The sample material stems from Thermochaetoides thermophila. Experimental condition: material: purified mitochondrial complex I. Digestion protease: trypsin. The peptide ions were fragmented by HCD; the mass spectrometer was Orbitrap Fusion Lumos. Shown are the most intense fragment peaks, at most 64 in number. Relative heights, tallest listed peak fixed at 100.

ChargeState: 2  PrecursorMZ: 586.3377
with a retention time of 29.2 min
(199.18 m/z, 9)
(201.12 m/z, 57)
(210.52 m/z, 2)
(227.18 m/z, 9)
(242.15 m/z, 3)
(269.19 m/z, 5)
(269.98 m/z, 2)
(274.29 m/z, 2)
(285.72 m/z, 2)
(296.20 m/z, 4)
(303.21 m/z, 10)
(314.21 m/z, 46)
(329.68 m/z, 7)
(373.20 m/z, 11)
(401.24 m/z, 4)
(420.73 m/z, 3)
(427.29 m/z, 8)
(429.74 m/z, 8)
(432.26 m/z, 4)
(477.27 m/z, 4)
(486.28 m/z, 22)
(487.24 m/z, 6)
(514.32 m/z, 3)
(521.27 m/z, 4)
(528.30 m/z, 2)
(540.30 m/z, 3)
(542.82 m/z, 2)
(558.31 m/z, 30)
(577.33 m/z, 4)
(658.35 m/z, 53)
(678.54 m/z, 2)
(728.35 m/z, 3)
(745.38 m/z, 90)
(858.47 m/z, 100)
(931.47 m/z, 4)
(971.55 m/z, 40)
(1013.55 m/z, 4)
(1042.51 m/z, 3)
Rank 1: SLILSPEEKR (prob. 99%)
Error: +0.0 ppm; Matched intensity: 86%; Cleavages seen: 7 of 9; Protein: Mitochondrial respiratory chain complexes assembly protein rca1-like protein (CTHT_0029080, G0S820); Position in protein: 710-719; Species: Chaetomium thermophilum
Ions assigned:
(199.18 m/z, 9) internal LI-CO
(201.12 m/z, 57) b2+
(210.52 m/z, 2) unassigned
(227.18 m/z, 9) internal LI
(242.15 m/z, 3) unassigned
(269.19 m/z, 5) unassigned
(269.98 m/z, 2) unassigned
(274.29 m/z, 2) unassigned
(285.72 m/z, 2) unassigned
(296.20 m/z, 4) b3-H2O+
(303.21 m/z, 10) y2+
(314.21 m/z, 46) b3+
(329.68 m/z, 7) y5++
(373.20 m/z, 11) y6++
(401.24 m/z, 4) unassigned
(420.73 m/z, 3) y7-H2O++
(427.29 m/z, 8) b4+
(429.74 m/z, 8) y7++
(432.26 m/z, 4) y3+
(477.27 m/z, 4) y8-H2O++
(486.28 m/z, 22) y8++
(487.24 m/z, 6) unassigned
(514.32 m/z, 3) b5+
(521.27 m/z, 4) unassigned
(528.30 m/z, 2) unassigned
(540.30 m/z, 3) unassigned
(542.82 m/z, 2) y9++
(558.31 m/z, 30) unassigned
(577.33 m/z, 4) prec-H2O++
(658.35 m/z, 53) y5+
(678.54 m/z, 2) unassigned
(728.35 m/z, 3) y6-NH3+
(745.38 m/z, 90) y6+
(858.47 m/z, 100) y7+
(931.47 m/z, 4) unassigned
(971.55 m/z, 40) y8+
(1013.55 m/z, 4) unassigned
(1042.51 m/z, 3) unassigned